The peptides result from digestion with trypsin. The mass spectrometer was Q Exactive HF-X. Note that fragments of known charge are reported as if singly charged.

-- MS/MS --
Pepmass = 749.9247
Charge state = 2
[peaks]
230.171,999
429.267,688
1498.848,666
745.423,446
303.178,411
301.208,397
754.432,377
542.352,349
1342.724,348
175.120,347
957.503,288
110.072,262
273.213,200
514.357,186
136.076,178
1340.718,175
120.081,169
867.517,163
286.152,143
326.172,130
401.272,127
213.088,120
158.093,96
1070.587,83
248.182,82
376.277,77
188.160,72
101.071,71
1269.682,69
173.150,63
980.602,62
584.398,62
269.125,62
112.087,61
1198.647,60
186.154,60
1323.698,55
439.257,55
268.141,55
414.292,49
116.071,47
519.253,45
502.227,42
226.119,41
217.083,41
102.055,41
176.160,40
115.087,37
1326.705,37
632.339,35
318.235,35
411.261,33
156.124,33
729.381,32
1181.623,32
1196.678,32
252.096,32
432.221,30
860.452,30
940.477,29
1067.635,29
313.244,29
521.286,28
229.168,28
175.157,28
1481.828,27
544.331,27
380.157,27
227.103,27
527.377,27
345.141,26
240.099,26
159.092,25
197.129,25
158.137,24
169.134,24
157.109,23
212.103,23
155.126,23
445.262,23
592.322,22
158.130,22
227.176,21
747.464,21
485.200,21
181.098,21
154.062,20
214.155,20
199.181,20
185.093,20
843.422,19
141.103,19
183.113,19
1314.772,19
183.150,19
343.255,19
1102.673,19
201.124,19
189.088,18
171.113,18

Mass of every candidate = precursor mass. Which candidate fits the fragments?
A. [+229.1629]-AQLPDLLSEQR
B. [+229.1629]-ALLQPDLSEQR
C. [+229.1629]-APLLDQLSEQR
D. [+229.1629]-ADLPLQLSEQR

A

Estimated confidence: 99%
Peak labels: 175.12 -> y1+, 303.18 -> y2+, 432.22 -> y3+, 519.25 -> y4+, 632.34 -> y5+, 745.42 -> y6+, 860.45 -> y7+, 957.50 -> y8+, 1070.59 -> y9+, 1198.65 -> y10+, 301.21 -> b1+, 429.27 -> b2+, 542.35 -> b3+, 754.43 -> b5+, 867.52 -> b6+, 980.60 -> b7+, 1067.64 -> b8+, 1196.68 -> b9+, 157.11 -> y1-H2O+, 158.09 -> y1-NH3+, 286.15 -> y2-NH3+, 502.23 -> y4-NH3+, 843.42 -> y7-NH3+, 940.48 -> y8-NH3+, 1181.62 -> y10-NH3+, 411.26 -> b2-H2O+, 273.21 -> a1+, 401.27 -> a2+, 514.36 -> a3+, 1498.85 -> parent+, 183.11 -> internal LS-H2O, 185.09 -> internal PD-CO, 189.09 -> internal SE-CO, 199.18 -> internal LL-CO, 201.12 -> internal LS, 213.09 -> internal PD, 217.08 -> internal SE, 227.18 -> internal LL, 326.17 -> internal LPD, 345.14 -> internal SEQ, 439.26 -> internal LPDL, 101.07 -> imm Q, 102.06 -> imm E, 112.09 -> imm R-NH3, 230.17 -> whole tag